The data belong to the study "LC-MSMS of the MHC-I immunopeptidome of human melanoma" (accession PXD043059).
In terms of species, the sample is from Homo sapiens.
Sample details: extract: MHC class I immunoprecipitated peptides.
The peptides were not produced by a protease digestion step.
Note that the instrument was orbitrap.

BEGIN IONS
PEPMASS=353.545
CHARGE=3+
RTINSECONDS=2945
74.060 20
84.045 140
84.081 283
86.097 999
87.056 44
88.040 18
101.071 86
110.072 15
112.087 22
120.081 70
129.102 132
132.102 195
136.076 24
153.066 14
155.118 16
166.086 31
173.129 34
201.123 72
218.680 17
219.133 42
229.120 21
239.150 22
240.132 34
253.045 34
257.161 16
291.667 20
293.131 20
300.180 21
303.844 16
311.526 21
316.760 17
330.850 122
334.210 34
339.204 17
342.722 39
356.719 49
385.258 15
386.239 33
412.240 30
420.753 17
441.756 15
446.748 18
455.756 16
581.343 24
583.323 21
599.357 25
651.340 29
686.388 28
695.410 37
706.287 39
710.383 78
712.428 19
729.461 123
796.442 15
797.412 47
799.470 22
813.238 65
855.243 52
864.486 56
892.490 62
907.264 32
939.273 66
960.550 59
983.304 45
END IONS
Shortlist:
  KQKVDLQSL (secure)
PTMs: none
Elemental formula: C46H83N13O15
Calculated monoisotopic mass: 1057.6132 Da
Matched intensity: 59%
Bonds covered: 6 of 8
Annotation: 86.097 = immonium L/I | 84.081 = immonium K-NH3 | 132.102 = y1 | 84.045 = immonium Q-NH3 | 101.071 = immonium Q | 201.123 = y2-H2O | 120.081 = b2-H2O²⁺ | 356.719 = b6²⁺ | 219.133 = y2 | 695.410 = b6-NH3 | 240.132 = b2-NH3 | 412.240 = b7-NH3²⁺ | 599.357 = b5 | 581.343 = b5-H2O | 239.150 = b2-H2O | 229.120 = int. DL | 300.180 = b5²⁺ | 291.667 = b5-NH3²⁺ | 712.428 = b6 | 88.040 = immonium D | 420.753 = b7²⁺ | 257.161 = b2 | 455.756 = b8-NH3²⁺ | 385.258 = b3